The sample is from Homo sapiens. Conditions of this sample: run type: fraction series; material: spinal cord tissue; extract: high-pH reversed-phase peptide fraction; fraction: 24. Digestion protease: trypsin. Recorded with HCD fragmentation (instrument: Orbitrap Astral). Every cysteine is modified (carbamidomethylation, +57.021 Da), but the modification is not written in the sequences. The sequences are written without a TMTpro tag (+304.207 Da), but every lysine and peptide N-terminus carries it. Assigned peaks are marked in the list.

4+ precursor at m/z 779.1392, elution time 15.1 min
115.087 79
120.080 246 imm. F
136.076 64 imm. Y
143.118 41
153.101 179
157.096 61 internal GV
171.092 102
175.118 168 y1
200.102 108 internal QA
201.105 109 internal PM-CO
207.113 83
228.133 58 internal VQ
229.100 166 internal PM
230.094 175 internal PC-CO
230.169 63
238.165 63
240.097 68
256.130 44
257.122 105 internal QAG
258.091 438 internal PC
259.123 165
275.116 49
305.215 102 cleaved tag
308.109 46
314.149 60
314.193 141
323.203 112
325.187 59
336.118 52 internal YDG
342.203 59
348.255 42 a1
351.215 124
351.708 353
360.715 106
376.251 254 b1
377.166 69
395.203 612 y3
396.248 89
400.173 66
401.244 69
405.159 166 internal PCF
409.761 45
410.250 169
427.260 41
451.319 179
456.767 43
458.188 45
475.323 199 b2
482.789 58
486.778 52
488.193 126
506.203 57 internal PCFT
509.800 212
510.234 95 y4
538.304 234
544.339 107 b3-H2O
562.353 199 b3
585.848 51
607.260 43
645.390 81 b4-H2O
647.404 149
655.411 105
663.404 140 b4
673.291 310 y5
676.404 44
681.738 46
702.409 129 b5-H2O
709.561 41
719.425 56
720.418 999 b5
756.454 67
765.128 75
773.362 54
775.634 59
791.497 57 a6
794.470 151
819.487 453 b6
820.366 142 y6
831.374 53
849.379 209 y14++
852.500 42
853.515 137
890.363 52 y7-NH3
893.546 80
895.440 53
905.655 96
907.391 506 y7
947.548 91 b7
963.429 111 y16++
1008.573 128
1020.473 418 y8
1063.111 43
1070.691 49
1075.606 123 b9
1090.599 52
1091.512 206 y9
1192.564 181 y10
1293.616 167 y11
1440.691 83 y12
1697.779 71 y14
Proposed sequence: AVSTGVQAGIPMPCFTTALSFYDGYR (99%)
Molecular formula: C134[13C]7H214N32[15N]2O41S2 | Calculated mass: 3112.5323 Da | Precursor error: -1.5 ppm | Backbone bonds with an ion: 21 of 25 | From protein: 6-phosphogluconate dehydrogenase, decarboxylating (PGD, P52209) | Species: Homo sapiens